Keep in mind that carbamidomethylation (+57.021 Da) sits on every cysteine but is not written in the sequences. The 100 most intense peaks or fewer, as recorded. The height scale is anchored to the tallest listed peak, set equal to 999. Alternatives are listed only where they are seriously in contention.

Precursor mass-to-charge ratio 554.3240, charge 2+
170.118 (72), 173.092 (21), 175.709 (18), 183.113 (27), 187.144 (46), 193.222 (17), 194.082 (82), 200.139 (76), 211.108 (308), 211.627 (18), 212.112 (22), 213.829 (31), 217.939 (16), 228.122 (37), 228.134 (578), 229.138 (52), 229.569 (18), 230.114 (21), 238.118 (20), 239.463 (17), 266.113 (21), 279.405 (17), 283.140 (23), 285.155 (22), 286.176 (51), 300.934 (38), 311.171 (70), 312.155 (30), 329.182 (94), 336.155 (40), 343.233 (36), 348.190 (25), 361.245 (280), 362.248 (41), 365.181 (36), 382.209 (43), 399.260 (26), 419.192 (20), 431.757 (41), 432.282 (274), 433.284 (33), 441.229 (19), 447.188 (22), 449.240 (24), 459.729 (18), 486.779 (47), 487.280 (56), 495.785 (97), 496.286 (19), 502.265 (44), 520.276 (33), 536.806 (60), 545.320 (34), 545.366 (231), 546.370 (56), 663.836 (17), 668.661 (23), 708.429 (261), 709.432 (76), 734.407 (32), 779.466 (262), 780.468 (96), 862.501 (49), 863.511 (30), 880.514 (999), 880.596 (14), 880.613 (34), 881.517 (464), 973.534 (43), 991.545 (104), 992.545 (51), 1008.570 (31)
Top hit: VQTAYLAK(+86.04)K (prob. 0.85); or something unlisted (prob. 0.15)
Modifications: hydroxyisobutyrylation on K8 | Formula: C51H86N12O15 | Calculated mass: 1106.6336 Da | Measured neutral mass: 1106.633 Da | Residues the ladder does not order: K8-K9
Interpreted peaks: y2 361.245, y3 432.282, y4 545.366, y5 708.429, y6 779.466, y7 880.514, y8 1008.570, b2 228.134, b3 329.182, y2-H2O 343.233, y7-H2O 862.501, y7-H2O++ 431.757, y8-NH3 991.545, y8-H2O++ 495.785, b2-NH3 211.108, b3-H2O 311.171, b3-NH3 312.155, b4-H2O 382.209, a2 200.139, p-H2O++ 545.320, TA internal 173.092, QT internal 230.114, AK(+86.04) internal 286.176, TAY internal 336.155, AYL internal 348.190, LAK(+86.04) internal 399.260, TAYL internal 449.240, b2-NH3 M+1 212.112, b2 M+1 229.138, y2 M+1 362.248, y3 M+1 433.284, y8-H2O++ M+1 496.286, y4 M+1 546.370, y5 M+1 709.432, y6 M+1 780.468, y7-H2O M+1 863.511, y7 M+1 881.517, y8-NH3 M+1 992.545

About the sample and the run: Protease: trypsin. The measurements used Q Exactive HF as the mass spectrometer and HCD for fragmentation.